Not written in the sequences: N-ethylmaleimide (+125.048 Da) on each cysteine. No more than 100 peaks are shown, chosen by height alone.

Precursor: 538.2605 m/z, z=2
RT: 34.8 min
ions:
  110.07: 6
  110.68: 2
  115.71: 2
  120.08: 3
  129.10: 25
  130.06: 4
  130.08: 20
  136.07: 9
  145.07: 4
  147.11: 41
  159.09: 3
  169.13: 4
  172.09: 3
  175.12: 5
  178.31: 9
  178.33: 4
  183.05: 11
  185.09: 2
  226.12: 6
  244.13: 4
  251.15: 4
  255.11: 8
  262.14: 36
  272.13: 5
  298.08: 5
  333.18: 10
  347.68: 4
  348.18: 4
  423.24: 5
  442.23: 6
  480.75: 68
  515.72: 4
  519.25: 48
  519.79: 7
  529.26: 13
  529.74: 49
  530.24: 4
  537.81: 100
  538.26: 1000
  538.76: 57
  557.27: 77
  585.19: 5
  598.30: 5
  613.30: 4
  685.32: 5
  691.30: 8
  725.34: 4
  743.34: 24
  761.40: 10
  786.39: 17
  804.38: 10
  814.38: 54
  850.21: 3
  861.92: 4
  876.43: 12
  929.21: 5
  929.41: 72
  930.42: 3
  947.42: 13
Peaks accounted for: y1+ +K = 147.11 | y2+ +D = 262.14 | y3+ +A = 333.18 | y4+ +W = 519.25 | y6+ +GD = 691.30 | y7+ +L = 804.38 | y8++ +R = 480.75 | b2+ +DR = 272.13 | b5+ +LGD = 557.27 | b6+ +W = 743.34 | b7+ +A = 814.38 | b8+ +D = 929.41 | y1-H2O+ = 129.10 | y1-NH3+ = 130.08 | y2-H2O+ = 244.13 | b2-NH3+ = 255.11 | b6-H2O+ = 725.34 | a7+ = 786.39 | precursor-H2O++ = 529.26 | precursor-NH3++ = 529.74 | precursor++ = 538.26 | immonium W = 159.09 | precursor-NH3++ isotope = 530.24 | precursor++ isotope = 538.76
Leading candidate: DRLGDWADK
Assignment confidence: 99%
Chemical formula: C46H70N14O16; Theoretical neutral mass: 1074.5094 Da; Error: -2.8 ppm; Bonds covered: 7 of 8; Precursor neutral mass: 1074.506 Da; Order not fixed by the main ion series: G4-D5

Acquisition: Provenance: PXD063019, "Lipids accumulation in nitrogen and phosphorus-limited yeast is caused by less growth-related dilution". The study covers Yarrowia lipolytica and Rhodotorula toruloides. Experimental condition: strain: IFO0880; material: cells; method: label-free data-dependent acquisition, Orbitrap Fusion Lumos. The protease used was trypsin. Fragmentation by HCD.